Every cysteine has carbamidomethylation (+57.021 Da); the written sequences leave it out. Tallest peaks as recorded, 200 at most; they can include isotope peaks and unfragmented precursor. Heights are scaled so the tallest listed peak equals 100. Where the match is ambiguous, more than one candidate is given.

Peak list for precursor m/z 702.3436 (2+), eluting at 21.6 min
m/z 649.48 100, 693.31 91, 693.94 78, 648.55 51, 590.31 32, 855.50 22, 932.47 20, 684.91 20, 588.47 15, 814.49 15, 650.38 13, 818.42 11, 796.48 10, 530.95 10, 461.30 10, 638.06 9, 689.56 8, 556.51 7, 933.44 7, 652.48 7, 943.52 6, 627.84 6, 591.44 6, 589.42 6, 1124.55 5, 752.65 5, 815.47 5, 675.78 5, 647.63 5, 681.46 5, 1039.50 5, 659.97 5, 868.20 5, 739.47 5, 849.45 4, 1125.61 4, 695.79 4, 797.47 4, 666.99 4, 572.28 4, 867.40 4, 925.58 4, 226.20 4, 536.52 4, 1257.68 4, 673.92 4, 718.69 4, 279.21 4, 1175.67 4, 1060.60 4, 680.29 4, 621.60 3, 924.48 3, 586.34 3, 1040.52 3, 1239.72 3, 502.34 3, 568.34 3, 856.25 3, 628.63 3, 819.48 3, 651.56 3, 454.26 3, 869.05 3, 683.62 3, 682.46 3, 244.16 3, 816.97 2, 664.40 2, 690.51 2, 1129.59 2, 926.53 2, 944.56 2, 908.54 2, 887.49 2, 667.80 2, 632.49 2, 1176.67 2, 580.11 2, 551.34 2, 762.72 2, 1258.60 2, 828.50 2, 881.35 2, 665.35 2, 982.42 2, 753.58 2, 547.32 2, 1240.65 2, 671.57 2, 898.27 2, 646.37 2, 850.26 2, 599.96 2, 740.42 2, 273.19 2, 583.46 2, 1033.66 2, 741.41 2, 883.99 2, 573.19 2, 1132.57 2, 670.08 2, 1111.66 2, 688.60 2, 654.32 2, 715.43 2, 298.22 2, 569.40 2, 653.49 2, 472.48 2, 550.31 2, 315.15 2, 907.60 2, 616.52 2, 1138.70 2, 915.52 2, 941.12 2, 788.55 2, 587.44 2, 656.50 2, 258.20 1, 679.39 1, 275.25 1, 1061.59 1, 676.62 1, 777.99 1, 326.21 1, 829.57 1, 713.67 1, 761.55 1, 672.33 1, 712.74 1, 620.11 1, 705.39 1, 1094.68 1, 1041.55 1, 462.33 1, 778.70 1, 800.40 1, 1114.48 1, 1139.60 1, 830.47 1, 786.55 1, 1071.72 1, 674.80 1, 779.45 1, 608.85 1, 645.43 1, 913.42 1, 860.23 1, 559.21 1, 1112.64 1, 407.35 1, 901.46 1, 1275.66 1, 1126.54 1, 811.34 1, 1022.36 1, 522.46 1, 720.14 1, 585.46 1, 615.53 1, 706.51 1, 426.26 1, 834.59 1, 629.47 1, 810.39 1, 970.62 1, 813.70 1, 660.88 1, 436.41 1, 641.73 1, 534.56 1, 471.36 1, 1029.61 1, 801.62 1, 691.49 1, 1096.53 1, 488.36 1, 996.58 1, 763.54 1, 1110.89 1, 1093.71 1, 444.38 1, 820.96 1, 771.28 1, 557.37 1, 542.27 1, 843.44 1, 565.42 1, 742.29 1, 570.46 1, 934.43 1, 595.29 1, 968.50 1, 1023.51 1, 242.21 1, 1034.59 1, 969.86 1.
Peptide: EVDKNLDEWQK
Estimated probability: 0.99
Other contenders: none
Elemental formula: C61H94N16O22 | Calculated mass: 1402.6729 Da | Error: -0.2 ppm | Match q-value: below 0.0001 | Neutral mass: 1402.673 Da | Order not shown by the fragments: L6-D7, Q10-K11
Fragment matches:
b4-H2O	454.26
y3	461.30
y3 13C	462.33
y8++	530.95
b5-H2O	568.34
y4-H2O	572.28
y4-H2O 13C	573.19
b5	586.34
b5 13C	587.44
y9++	588.47
y4	590.31
y4 13C	591.44
y10++	638.06
b6-H2O	681.46
parent-H2O++	693.31
b7-H2O	796.48
b7	814.49
b7 13C	815.47
y6	818.42
y6 13C	819.48
y7	932.47
y7 13C	933.44
b8	943.52
b8 13C	944.56
y8	1060.60
y8 13C	1061.59
b9	1129.59
y9	1175.67
y9 13C	1176.67

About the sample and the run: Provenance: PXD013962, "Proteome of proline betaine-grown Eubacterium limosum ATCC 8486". Sample species: Eubacterium limosum. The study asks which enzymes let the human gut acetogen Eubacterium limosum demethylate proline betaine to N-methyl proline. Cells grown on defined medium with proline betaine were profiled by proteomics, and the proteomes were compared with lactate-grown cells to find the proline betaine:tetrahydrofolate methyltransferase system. Experimental condition: strain: ATCC 8486; material: cells; medium: defined medium with 50 mM proline betaine; treatment: growth substrate proline betaine. Proteolytic enzyme: trypsin. The instrument used was Orbitrap Fusion. Expect fragment mass errors of up to 0.5 m/z.